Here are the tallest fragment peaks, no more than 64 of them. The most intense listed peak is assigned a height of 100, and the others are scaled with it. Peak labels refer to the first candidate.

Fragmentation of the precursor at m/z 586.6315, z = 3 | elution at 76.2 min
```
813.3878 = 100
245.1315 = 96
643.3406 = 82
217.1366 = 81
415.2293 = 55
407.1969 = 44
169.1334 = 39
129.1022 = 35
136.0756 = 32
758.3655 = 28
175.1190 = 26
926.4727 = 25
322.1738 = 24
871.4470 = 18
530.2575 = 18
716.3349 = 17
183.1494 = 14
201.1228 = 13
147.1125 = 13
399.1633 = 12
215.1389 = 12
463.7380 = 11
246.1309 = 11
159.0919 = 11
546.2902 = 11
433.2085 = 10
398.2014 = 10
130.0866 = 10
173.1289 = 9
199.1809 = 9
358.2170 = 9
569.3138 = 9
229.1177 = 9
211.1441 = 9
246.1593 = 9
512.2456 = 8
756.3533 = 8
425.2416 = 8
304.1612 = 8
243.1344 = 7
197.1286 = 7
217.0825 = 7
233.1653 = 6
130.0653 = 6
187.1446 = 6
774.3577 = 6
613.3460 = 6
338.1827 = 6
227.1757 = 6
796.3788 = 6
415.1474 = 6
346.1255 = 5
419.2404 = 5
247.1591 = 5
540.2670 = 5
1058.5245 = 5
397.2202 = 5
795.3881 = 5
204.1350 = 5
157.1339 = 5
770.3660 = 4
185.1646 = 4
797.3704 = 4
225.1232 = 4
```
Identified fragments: 175.1190: y1 +R, 304.1612: y2 +E, 433.2085: y3 +E, 546.2902: y4 +I, 643.3406: y5 +P, 322.1738: y5 2+, 758.3655: y6 +D, 871.4470: y7 +I, 243.1344: b2 +EL, 774.3577: b7, 225.1232: b2-H2O, 425.2416: b4-H2O, 540.2670: b5-H2O, 756.3533: b7-H2O, 215.1389: a2, 346.1255: int(TDE)
Best candidate: ELVTDESIIDPIEER - 99%
Mods: none; Calculated monoisotopic mass: 1756.8731 Da; Intensity explained: 24%; Bonds covered: 9 of 14; Observed mass: 1756.873 Da; Residues whose order the peaks leave open: E1-L2, V3-S7
Probable second peptide in the scan: IMLPWDPNGK [z=2] - 147.1125: y1, 204.1350: y2, 245.1315: b2, 358.2170: b3, 415.2293: y4, 530.2575: y5, 716.3349: y6, 813.3878: y7, 926.4727: y8

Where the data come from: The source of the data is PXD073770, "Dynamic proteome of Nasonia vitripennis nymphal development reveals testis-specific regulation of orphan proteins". Organism of origin: Nasonia vitripennis. The protease here was trypsin. Data were collected on Q Exactive HF.